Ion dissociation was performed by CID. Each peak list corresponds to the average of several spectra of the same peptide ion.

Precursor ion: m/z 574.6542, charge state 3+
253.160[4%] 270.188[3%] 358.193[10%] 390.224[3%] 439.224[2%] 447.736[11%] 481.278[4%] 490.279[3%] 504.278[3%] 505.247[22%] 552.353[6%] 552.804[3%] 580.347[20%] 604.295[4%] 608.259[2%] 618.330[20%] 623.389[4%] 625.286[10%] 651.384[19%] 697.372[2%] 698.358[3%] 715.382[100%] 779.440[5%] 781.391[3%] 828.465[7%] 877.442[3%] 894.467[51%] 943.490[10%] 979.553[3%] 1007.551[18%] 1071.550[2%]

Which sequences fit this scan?
IRPGGVAQDLPLGLC(cam)R - 99%

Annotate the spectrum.
y4 505.247
y5 618.330
y6 715.382
y6++ 358.193
y7 828.465
y8 943.490
y9 1071.550
b2 270.188
b5 481.278
b6 580.347
b7 651.384
b8 779.440
b8++ 390.224
b9 894.467
b9++ 447.736
b10 1007.551
b10++ 504.278
b11++ 552.804
y6-NH3 698.358
b2-NH3 253.160
b9-NH3 877.442
b9-NH3++ 439.224
a6 552.353
a7 623.389
a10 979.553

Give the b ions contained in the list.
b2, b5, b6, b7, b8, b9, b10 and b11.

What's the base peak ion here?
You are looking at y6 at m/z 715.382, which corresponds to the last 6 residues (PLGLCR), charge 1+.